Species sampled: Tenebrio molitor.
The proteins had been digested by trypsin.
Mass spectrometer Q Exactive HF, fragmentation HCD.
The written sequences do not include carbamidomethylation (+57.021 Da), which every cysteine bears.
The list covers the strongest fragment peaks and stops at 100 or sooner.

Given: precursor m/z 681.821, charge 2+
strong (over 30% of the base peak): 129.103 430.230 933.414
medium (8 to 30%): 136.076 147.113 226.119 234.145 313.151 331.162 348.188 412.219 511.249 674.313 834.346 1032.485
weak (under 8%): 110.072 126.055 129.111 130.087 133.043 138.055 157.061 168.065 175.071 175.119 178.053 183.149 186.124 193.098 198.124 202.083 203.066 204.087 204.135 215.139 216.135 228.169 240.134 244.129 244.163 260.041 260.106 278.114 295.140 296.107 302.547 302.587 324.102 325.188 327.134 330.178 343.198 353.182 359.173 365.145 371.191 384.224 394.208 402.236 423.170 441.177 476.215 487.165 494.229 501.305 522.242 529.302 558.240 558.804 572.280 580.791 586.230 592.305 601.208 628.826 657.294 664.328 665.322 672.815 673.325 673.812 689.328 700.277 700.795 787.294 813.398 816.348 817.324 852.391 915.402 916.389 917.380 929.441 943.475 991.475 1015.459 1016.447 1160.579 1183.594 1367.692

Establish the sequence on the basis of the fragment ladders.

Converting the precursor at m/z 681.821 (2+) to neutral mass gives 1361.627 Da.

Reading the y ions from the C-terminus, with water plus a proton (19.018) as the start:
y1 147.113: +128.095 = K
y2 234.145: +87.032 = S
y3 348.188: +114.043 = N
y4 511.249: +163.061 = Y
y5 674.313: +163.064 = Y
y6 834.346: +160.033 = C(+57.02)
y7 933.414: +99.068 = V
y8 1032.485: +99.071 = V
y9 1160.579: +128.094 = K
MH+ exceeds the last y ion by 202.06, corresponding to a mass that would fit D + S

b ions, from the N-terminus, starting at a proton (1.007):
b2 203.066: +202.059 = a mass that would fit A + M, or D + S
b3 331.162: +128.096 = K
b4 430.230: +99.068 = V
b5 529.302: +99.072 = V
b6 689.328: +160.026 = C(+57.02)
b7 852.391: +163.063 = Y
b8 1015.459: +163.068 = Y
From the last b ion to the whole peptide (MH+ - H2O): 329.17 = a stretch of undetermined residues

What the steps support is [202.059 Da]KVVCYYNSK; they leave the rest open.

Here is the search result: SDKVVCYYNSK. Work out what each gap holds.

- SD: calculated 202.059, observed 202.059
Whole peptide: calculated 1361.629 Da, measured 1361.627.

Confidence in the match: secure, 99%
Fragment assignments: y1-18 129.10; y7 933.41; b4 430.23; y6 834.35; y8 1032.49; b3 331.16; b4-18 412.22; y3 348.19; y4 511.25; immonium Y 136.08; y2 234.15; b3-18 313.15; y5 674.31; y1 147.11; b5 529.30; int. DK 244.13; y1-17 130.09; int. VCY 423.17; y9^2 580.79; y7-17 916.39; y6-17 817.32; int. CY 324.10; y4-17 494.23; int. VC 260.11; int. CYY 487.17; a4 402.24; y2-18 216.14; b8 1015.46; b2 203.07; b7 852.39; y9-17^2 572.28; int. CY-28 296.11; immonium C(cam) 133.04; b6 689.33; a5 501.31; y5-17 657.29; a2 175.07; int. VCYY 586.23; y7-18 915.40; int. VVC 359.17; y9 1160.58; int. YN 278.11; int. NS 202.08; int. KV 228.17; int. YY 327.13; int. VVCY 522.24; int. DKV 343.20; precursor-18^2 672.82; int. YYN 441.18; int. YNS 365.15; int. CYYN 601.21; y3-18 330.18